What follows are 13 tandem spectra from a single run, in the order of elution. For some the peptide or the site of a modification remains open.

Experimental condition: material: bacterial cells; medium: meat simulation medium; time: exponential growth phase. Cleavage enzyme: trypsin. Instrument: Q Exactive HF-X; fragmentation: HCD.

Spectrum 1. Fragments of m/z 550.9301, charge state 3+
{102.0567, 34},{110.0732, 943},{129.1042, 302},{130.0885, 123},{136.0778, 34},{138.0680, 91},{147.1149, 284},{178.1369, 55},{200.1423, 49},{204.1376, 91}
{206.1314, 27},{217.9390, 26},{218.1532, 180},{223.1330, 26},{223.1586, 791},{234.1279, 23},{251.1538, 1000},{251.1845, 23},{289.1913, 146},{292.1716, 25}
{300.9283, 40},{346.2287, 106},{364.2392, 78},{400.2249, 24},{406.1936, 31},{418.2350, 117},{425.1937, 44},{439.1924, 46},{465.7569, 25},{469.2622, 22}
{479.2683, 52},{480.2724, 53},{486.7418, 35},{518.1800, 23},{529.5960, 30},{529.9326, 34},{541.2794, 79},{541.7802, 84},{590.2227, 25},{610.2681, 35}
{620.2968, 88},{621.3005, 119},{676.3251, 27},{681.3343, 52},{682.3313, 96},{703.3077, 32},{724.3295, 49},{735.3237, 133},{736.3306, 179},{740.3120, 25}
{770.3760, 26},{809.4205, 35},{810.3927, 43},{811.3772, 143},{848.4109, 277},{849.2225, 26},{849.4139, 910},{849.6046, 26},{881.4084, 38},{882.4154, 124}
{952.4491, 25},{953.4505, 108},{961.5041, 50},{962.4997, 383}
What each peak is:
147.1149 → y1 +K
204.1376 → y2 +G
740.3120 → b6
439.1924 → b7++ +H
610.2681 → b10++ +VEN
724.3295 → b12++ +ID
129.1042 → y1-H2O
130.0885 → y1-NH3
529.5960 → parent-CH4SO+++
102.0567 → imm E
110.0732 → imm H
136.0778 → imm Y
529.9326 → parent-CH4SO+++ iso1
Sequence: RYM(+15.99)GTDHVENIDGK (90%)
Share of listed intensity explained: 25%
Protein's organism: Brochothrix thermosphacta
Likely also present: HLIDSDEAAK [z=2] - y2 218.1532, b2 251.1538, y3 289.1913, b3 364.2392, y4 418.2350, b4 479.2683, y6 620.2968, b6 681.3343, y7 735.3237, y8 848.4109, b8 881.4084, b9 952.4491, y9 961.5041

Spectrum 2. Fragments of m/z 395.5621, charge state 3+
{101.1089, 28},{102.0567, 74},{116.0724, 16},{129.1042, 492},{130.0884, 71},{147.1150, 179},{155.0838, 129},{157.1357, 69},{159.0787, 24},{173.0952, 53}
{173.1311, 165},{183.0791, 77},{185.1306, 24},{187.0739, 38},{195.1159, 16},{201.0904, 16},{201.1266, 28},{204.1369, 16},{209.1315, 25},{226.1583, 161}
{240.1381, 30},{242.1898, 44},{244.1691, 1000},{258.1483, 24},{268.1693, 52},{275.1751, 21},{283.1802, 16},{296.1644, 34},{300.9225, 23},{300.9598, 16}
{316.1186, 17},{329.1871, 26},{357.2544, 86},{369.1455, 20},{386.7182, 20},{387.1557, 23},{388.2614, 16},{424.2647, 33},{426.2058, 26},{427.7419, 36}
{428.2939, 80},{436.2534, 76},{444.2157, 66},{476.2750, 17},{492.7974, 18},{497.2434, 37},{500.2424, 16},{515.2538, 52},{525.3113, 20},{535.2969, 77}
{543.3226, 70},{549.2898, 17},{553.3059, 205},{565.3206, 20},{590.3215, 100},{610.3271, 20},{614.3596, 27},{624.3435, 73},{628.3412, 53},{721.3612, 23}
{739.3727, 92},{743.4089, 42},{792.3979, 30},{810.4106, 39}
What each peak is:
147.1150 → y1 +K
244.1691 → y2 +P
357.2544 → y3 +I
428.2939 → y4 +A
543.3226 → y5 +D
614.3596 → y6 +A
743.4089 → y7 +E
436.2534 → y8++ +K
492.7974 → y9++ +I
201.0904 → b2 +EA
129.1042 → y1-H2O
130.0884 → y1-NH3
226.1583 → y2-H2O
525.3113 → y5-H2O
427.7419 → y8-NH3++
183.0791 → b2-H2O
296.1644 → b3-H2O
424.2647 → b4-H2O
553.3059 → b5-H2O
624.3435 → b6-H2O
739.3727 → b7-H2O
810.4106 → b8-H2O
102.0567 → a1
173.0952 → a2
157.1357 → internal-AI-CO
159.0787 → internal-AD-CO
185.1306 → internal-AI
187.0739 → internal-AD
240.1381 → internal-KE-H2O
242.1898 → internal-IK
258.1483 → internal-KE
316.1186 → internal-EAD
329.1871 → internal-KEA
387.1557 → internal-EADA
444.2157 → internal-KEAD
101.1089 → imm K
Sequence: EAIKEADAIPK (99%)
Share of listed intensity explained: 77%
Protein's organism: Brochothrix thermosphacta

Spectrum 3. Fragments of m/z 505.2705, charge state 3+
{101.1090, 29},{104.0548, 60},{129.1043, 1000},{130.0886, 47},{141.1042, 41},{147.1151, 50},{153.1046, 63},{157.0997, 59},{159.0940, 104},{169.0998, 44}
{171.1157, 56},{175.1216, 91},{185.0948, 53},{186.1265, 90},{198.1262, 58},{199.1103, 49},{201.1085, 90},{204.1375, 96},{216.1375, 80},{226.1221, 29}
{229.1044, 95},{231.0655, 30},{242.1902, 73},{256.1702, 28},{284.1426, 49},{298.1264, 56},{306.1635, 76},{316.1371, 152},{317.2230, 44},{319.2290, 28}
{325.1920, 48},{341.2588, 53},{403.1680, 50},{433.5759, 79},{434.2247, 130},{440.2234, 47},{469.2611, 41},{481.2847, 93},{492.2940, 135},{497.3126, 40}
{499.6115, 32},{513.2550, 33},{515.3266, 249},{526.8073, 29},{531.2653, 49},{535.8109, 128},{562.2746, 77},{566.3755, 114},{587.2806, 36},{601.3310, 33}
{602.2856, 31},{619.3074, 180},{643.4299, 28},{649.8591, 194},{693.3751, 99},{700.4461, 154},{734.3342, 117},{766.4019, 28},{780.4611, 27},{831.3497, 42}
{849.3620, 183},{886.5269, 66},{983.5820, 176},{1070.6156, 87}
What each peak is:
175.1216 → y1 +R
306.1635 → y2 +M
434.2247 → y3 +Q
619.3074 → y5 +GQ
734.3342 → y6 +D
849.3620 → y7 +D
587.2806 → y11++
242.1902 → b2 +LK
341.2588 → b3 +V
566.3755 → b6 +PAG
780.4611 → b8 +VD
602.2856 → y5-NH3
831.3497 → y7-H2O
226.1221 → internal-PAG
325.1920 → internal-VPAG
440.2234 → internal-PAGVD
101.1090 → imm K
104.0548 → imm M
Sequence: LKVPAGVDDGQQMR (99%)
Share of listed intensity explained: 24%
Protein's organism: Brochothrix thermosphacta

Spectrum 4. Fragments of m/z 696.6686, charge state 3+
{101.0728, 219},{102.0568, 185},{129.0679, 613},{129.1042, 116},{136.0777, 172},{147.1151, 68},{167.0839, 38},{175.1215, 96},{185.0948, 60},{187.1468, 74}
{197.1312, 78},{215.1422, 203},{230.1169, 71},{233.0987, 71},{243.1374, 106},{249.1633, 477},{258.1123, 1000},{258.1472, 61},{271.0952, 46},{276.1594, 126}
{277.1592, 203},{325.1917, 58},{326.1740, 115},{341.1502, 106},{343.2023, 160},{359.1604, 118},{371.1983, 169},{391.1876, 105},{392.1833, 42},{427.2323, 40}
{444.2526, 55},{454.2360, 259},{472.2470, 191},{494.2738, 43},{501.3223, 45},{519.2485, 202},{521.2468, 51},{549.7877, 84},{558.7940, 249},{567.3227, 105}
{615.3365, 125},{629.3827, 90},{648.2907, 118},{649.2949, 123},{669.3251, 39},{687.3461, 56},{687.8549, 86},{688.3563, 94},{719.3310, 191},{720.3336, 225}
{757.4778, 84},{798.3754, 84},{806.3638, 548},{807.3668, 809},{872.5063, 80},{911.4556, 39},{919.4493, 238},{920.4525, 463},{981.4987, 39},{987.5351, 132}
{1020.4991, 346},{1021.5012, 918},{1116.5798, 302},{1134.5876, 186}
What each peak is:
147.1151 → y1 +K
669.3251 → y6
798.3754 → y7 +E
911.4556 → y8 +L
720.3336 → y13-H2O++
102.0568 → a1
233.0987 → a2
136.0777 → imm Y
Sequence: EMLEKPNSM(+15.99)TLENYSSAK (55%); else EM(+15.99)LEKPNSMTLENYSSAK (5%)

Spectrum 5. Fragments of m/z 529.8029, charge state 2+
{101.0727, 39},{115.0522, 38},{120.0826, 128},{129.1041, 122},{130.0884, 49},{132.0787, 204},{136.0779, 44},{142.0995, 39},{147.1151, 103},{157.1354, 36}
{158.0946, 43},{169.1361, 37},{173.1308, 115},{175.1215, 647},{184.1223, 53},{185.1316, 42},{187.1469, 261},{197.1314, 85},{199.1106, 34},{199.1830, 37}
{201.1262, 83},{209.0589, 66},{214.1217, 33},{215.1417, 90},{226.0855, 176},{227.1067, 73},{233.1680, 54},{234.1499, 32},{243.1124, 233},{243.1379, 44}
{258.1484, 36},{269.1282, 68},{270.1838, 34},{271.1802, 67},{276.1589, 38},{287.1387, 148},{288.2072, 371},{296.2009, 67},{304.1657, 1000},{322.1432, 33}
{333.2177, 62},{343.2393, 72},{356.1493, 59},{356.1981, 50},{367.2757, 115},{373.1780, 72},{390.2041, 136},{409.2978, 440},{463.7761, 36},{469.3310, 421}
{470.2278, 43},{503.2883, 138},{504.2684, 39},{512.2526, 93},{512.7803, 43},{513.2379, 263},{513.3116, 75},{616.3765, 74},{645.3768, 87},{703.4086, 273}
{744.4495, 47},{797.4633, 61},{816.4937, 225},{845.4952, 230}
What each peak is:
147.1151 → y1 +K
276.1589 → y2 +E
390.2041 → y3 +N
503.2883 → y4 +L
616.3765 → y5 +L
703.4086 → y6 +S
816.4937 → y7 +L
243.1124 → b2 +NQ
356.1981 → b3 +L
129.1041 → y1-H2O
130.0884 → y1-NH3
258.1484 → y2-H2O
373.1780 → y3-NH3
463.7761 → y8-H2O++
226.0855 → b2-NH3
101.0727 → imm Q
Sequence: NQLSLLNEK (99%)
Share of listed intensity explained: 22%
Protein's organism: Brochothrix thermosphacta

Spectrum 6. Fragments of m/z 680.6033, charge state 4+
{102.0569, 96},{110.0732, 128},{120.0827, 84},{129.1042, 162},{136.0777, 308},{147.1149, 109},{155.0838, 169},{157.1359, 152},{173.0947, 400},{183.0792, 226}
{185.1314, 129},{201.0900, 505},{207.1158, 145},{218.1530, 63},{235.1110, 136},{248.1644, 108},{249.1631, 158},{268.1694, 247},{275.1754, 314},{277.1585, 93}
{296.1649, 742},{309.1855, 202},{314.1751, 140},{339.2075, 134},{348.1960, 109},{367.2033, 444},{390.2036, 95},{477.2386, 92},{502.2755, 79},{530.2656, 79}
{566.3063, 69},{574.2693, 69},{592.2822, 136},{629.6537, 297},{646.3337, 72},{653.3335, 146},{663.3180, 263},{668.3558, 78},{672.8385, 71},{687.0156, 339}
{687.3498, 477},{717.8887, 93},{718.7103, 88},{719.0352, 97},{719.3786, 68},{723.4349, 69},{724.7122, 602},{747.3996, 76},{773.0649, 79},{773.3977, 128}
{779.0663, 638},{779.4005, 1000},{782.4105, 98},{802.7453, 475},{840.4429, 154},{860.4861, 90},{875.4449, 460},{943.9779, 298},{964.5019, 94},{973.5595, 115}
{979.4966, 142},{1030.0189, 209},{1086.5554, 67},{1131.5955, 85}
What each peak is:
147.1149 → y1 +K
248.1644 → y2 +T
964.5019 → y8
668.3558 → y11++ +TNR
717.8887 → y12++ +V
782.4105 → y13++ +E
875.4449 → y15++ +GE
943.9779 → y16++ +H
629.6537 → y16+++
979.4966 → y17++ +A
653.3335 → y17+++
1030.0189 → y18++ +T
687.0156 → y18+++
1086.5554 → y19++ +L
724.7122 → y19+++
779.0663 → y20+++ +Y
802.7453 → y21+++ +A
840.4429 → y22+++ +L
201.0900 → b2 +EA
314.1751 → b3 +L
129.1042 → y1-H2O
183.0792 → b2-H2O
296.1649 → b3-H2O
367.2033 → b4-H2O
530.2656 → b5-H2O
102.0569 → a1
173.0947 → a2
157.1359 → internal-AL-CO
185.1314 → internal-AL
207.1158 → internal-AY-CO
235.1110 → internal-AY
249.1631 → internal-YL-CO
277.1585 → internal-YL
348.1960 → internal-LAY
110.0732 → imm H
120.0827 → imm F
136.0777 → imm Y
687.3498 → y18+++ iso1
779.4005 → y20+++ iso1
Sequence: EALAYLTAHGEEVTNRPFLQAC(+57.02)TK (99%)
Share of listed intensity explained: 77%

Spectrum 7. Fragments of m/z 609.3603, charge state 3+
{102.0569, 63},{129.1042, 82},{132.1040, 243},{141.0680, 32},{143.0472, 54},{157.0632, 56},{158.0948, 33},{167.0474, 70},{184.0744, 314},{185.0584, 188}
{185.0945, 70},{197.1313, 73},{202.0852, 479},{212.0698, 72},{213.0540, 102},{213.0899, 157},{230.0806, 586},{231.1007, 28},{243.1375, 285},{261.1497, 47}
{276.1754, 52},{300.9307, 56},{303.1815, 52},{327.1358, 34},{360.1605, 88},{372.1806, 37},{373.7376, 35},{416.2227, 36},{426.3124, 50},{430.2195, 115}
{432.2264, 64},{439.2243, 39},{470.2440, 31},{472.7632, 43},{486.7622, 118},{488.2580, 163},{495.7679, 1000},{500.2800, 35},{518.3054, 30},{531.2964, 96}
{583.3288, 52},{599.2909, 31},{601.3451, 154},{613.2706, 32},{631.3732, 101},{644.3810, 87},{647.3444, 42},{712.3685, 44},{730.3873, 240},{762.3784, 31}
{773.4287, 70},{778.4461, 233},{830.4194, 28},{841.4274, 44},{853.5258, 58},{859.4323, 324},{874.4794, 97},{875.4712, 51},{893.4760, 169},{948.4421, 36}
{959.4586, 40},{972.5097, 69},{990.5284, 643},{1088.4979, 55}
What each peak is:
303.1815 → y2 +QR
432.2264 → y3 +E
531.2964 → y4 +V
644.3810 → y5 +L
773.4287 → y6 +E
874.4794 → y7 +T
426.3124 → b4
853.5258 → b9
158.0948 → y1-NH3
102.0569 → imm E
Sequence: KLLAPGTTAVTELVEQR (90%)
Share of listed intensity explained: 8%
Protein's organism: Brochothrix thermosphacta
Likely also present: NDPDFKLEEI [z=2] - y1 132.1040, b2 230.0806, y2 261.1497, b3 327.1358, y5 631.3732, y6 778.4461, b7 830.4194, y7 893.4760, b8 959.4586, y8 990.5284, b9 1088.4979

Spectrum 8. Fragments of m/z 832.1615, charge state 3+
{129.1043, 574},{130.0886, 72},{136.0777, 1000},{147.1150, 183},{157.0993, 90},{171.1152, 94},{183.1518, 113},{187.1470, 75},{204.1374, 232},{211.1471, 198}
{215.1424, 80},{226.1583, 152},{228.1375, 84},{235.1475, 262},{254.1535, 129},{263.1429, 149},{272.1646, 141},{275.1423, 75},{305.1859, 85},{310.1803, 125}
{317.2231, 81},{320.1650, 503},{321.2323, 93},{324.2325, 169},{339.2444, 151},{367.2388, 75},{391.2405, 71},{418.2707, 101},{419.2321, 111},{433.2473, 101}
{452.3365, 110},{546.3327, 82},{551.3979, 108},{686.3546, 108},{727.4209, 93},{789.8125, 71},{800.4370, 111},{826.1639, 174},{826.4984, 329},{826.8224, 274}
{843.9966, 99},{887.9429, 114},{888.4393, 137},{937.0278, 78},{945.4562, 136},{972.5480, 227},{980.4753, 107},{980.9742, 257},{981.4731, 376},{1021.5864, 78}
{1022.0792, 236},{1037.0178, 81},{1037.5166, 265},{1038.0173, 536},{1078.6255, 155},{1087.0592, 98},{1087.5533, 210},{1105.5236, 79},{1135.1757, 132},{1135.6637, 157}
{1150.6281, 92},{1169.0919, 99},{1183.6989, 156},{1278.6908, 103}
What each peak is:
147.1150 → y1 +K
204.1374 → y2 +G
317.2231 → y3 +L
418.2707 → y4 +T
843.9966 → y15++
937.0278 → y17++ +AD
972.5480 → y18++ +A
1022.0792 → y19++ +V
1078.6255 → y20++ +L
1135.1757 → y21++ +L
1183.6989 → y22++ +P
226.1583 → b2 +KP
339.2444 → b3 +L
551.3979 → b5 +LV
129.1043 → y1-H2O
130.0886 → y1-NH3
321.2323 → b3-H2O
826.1639 → parent-H2O+++
254.1535 → internal-TLG-H2O
272.1646 → internal-TLG
324.2325 → internal-PLL
136.0777 → imm Y
826.4984 → parent-H2O+++ iso1
Sequence: KPLLVAADVYRPAAIQQLETLGK (99%)
Share of listed intensity explained: 44%
Protein's organism: Brochothrix thermosphacta

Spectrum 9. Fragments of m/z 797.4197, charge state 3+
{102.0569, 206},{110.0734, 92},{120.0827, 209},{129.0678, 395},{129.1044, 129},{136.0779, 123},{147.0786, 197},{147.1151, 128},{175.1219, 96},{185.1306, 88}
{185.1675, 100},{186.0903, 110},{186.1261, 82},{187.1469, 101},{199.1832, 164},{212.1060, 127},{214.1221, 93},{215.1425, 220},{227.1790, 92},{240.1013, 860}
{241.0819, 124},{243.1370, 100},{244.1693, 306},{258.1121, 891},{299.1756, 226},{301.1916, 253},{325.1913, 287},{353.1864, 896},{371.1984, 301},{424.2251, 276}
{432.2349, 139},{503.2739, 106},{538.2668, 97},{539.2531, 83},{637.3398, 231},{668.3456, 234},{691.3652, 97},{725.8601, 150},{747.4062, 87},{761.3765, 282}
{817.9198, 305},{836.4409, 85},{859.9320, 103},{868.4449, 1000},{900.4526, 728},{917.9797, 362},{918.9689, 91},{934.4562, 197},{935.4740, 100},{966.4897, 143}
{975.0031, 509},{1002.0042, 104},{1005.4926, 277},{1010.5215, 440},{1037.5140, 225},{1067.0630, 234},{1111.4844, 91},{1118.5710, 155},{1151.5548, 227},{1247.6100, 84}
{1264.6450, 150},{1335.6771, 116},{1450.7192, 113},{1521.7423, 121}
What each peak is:
147.1151 → y1 +K
244.1693 → y2 +P
301.1916 → y3 +G
432.2349 → y4 +M
503.2739 → y5 +A
900.4526 → y8 +PNW
1037.5140 → y9 +H
1151.5548 → y10 +N
1264.6450 → y11 +L
1335.6771 → y12 +A
668.3456 → y12++
1450.7192 → y13 +D
725.8601 → y13++
1521.7423 → y14 +A
761.3765 → y14++
817.9198 → y15++ +L
868.4449 → y16++ +T
917.9797 → y17++ +V
975.0031 → y18++ +N
1010.5215 → y19++ +A
1067.0630 → y20++ +L
258.1121 → b2 +EQ
371.1984 → b3 +L
129.1044 → y1-H2O
1247.6100 → y11-NH3
859.9320 → y16-NH3++
966.4897 → y18-NH3++
1002.0042 → y19-NH3++
240.1013 → b2-H2O
353.1864 → b3-H2O
424.2251 → b4-H2O
538.2668 → b5-H2O
539.2531 → b5-NH3
637.3398 → b6-H2O
935.4740 → b17-H2O++
102.0569 → a1
185.1306 → internal-LA
186.0903 → internal-AN
186.1261 → internal-NV-CO
187.1469 → internal-TL-CO
212.1060 → internal-PN
214.1221 → internal-NV
215.1425 → internal-TL
299.1756 → internal-LAN
110.0734 → imm H
Sequence: EQLANVTLADALNHPNWAMGPK (90%)
Share of listed intensity explained: 80%
Protein's organism: Brochothrix thermosphacta

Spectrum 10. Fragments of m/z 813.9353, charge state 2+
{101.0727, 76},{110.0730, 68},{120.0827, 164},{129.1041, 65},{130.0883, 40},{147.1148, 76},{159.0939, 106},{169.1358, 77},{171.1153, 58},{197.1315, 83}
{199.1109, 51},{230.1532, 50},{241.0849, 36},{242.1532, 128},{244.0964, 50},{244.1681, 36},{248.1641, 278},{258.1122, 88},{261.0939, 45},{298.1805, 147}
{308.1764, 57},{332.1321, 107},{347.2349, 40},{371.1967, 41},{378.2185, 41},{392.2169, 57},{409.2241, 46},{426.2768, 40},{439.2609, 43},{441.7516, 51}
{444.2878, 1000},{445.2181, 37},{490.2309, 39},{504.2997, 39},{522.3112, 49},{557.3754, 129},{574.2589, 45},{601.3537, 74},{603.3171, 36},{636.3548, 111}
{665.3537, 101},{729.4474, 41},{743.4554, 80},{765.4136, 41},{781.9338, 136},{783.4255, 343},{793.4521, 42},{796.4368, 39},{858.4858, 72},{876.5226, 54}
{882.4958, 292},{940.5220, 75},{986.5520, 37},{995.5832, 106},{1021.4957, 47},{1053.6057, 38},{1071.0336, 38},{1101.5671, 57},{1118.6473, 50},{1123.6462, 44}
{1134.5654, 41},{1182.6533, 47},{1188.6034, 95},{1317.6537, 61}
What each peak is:
665.3537 → y5
793.4521 → y6 +K
940.5220 → y7 +F
1053.6057 → y8 +L
1182.6533 → y9 +E
261.0939 → b2 +EM
332.1321 → b3 +A
445.2181 → b4 +I
574.2589 → b5 +E
504.2997 → y4-CH4SO
601.3537 → y5-CH4SO
729.4474 → y6-CH4SO
876.5226 → y7-CH4SO
1118.6473 → y9-CH4SO
781.9338 → parent-CH4SO++
120.0827 → imm F
Sequence: EMAIELFKPFVM(+15.99)R (90%)
Share of listed intensity explained: 19%
Protein's organism: Brochothrix thermosphacta
Likely also present: AVHTLNFVLQESDQDWLPVTK [z=3] - y1 147.1148, b2 171.1153, y2 248.1641, b3 308.1764, y3 347.2349, b4 409.2241, y4 444.2878, b5 522.3112, y5 557.3754, b6 636.3548, y6 743.4554, b7 783.4255, y7 858.4858, b8 882.4958, b9 995.5832, y9 1101.5671, b10 1123.6462, y10 1188.6034, y11 1317.6537

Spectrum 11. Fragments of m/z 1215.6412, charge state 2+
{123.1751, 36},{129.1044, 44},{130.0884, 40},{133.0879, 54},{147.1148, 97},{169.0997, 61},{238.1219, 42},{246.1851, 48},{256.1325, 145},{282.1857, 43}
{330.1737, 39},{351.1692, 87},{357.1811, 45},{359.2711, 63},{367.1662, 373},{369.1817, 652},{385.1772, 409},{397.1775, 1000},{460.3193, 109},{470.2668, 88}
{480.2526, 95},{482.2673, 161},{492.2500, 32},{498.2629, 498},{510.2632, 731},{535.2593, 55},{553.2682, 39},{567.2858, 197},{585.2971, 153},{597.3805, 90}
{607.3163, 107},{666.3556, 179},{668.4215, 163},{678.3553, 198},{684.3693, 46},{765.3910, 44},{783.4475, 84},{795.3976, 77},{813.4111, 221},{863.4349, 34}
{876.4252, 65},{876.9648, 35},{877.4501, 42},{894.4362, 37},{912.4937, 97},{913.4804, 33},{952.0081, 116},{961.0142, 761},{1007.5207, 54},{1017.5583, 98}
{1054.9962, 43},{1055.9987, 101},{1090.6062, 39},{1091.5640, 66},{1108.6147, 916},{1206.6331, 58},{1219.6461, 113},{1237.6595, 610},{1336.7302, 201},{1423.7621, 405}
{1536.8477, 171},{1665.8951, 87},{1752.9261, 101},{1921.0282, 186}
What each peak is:
147.1148 → y1 +K
246.1851 → y2 +V
359.2711 → y3 +L
460.3193 → y4 +T
597.3805 → y5 +H
668.4215 → y6 +A
783.4475 → y7 +D
912.4937 → y8 +E
1108.6147 → y10 +PV
1237.6595 → y11 +E
1336.7302 → y12 +V
1423.7621 → y13 +S
1536.8477 → y14 +L
1665.8951 → y15 +E
1752.9261 → y16 +S
876.9648 → y16++
1921.0282 → y18 +PA
961.0142 → y18++
1017.5583 → y19++ +L
397.1775 → b4
510.2632 → b5 +L
607.3163 → b6 +P
678.3553 → b7 +A
765.3910 → b8 +S
894.4362 → b9 +E
1007.5207 → b10 +L
129.1044 → y1-H2O
130.0884 → y1-NH3
1090.6062 → y10-H2O
1219.6461 → y11-H2O
952.0081 → y18-H2O++
492.2500 → b5-H2O
876.4252 → b9-H2O
369.1817 → a4
482.2673 → a5
1206.6331 → parent-H2O++
169.0997 → internal-PA
238.1219 → internal-PAS-H2O
256.1325 → internal-PAS
282.1857 → internal-LPA
330.1737 → internal-SEL
385.1772 → internal-PASE
498.2629 → internal-PASEL
585.2971 → internal-PASELS
Sequence: (-17.03)-QDGLLPASELSVEPVEDAHTLVK (99%)
Share of listed intensity explained: 83%
Protein's organism: Brochothrix thermosphacta

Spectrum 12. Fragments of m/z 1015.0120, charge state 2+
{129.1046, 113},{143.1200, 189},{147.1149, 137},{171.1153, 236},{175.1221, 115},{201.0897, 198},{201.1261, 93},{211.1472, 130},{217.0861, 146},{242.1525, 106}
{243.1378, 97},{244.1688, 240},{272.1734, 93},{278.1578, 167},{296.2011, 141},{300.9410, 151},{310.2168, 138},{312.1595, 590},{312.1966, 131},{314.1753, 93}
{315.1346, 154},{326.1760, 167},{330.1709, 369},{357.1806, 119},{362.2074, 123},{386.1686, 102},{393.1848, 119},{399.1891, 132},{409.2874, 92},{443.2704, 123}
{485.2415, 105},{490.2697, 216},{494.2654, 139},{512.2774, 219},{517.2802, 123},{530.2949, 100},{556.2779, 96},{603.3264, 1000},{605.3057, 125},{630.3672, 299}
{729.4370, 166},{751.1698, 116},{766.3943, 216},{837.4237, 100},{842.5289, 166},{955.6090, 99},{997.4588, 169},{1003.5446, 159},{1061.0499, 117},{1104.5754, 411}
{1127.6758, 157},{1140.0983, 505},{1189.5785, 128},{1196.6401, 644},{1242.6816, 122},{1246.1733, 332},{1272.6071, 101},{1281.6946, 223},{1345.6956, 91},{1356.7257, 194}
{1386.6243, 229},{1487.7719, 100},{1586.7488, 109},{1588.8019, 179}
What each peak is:
147.1149 → y1 +K
362.2074 → y3 +QS
312.1966 → b3 +TPI
171.1153 → a2
Sequence: TPILSDYFYHWMIQSK (45%)

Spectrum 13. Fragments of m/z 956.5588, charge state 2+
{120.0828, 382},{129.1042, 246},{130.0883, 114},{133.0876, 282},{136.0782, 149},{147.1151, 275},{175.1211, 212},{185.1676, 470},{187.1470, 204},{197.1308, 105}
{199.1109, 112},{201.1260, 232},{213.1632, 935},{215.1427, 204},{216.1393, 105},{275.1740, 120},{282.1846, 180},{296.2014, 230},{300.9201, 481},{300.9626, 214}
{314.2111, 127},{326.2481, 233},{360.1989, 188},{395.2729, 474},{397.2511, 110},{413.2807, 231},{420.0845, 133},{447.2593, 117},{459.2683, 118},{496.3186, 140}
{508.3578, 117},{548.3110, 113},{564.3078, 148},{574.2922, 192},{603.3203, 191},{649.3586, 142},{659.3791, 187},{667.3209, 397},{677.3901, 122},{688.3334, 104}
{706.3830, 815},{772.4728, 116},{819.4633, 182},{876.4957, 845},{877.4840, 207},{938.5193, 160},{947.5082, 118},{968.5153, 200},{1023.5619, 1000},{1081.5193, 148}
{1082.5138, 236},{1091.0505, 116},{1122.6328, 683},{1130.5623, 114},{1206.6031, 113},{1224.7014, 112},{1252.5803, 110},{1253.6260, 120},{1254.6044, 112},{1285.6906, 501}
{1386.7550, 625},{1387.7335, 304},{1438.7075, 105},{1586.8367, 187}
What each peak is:
147.1151 → y1 +K
275.1740 → y2 +Q
447.2593 → y4 +TA
548.3110 → y5 +T
649.3586 → y6 +T
706.3830 → y7 +G
819.4633 → y8 +I
876.4957 → y9 +G
1023.5619 → y10 +F
1122.6328 → y11 +V
1285.6906 → y12 +Y
1386.7550 → y13 +T
1586.8367 → y15 +SL
213.1632 → b2 +IV
326.2481 → b3 +I
413.2807 → b4 +S
129.1042 → y1-H2O
130.0883 → y1-NH3
395.2729 → b4-H2O
508.3578 → b5-H2O
772.4728 → b7-H2O
185.1676 → a2
187.1470 → internal-LT-CO
197.1308 → internal-LT-H2O
201.1260 → internal-IS
215.1427 → internal-LT
296.2014 → internal-ISL-H2O
314.2111 → internal-ISL
120.0828 → imm F
136.0782 → imm Y
Sequence: IVISLTYVFGIGTTTAQK (99%)
Share of listed intensity explained: 63%
Protein's organism: Brochothrix thermosphacta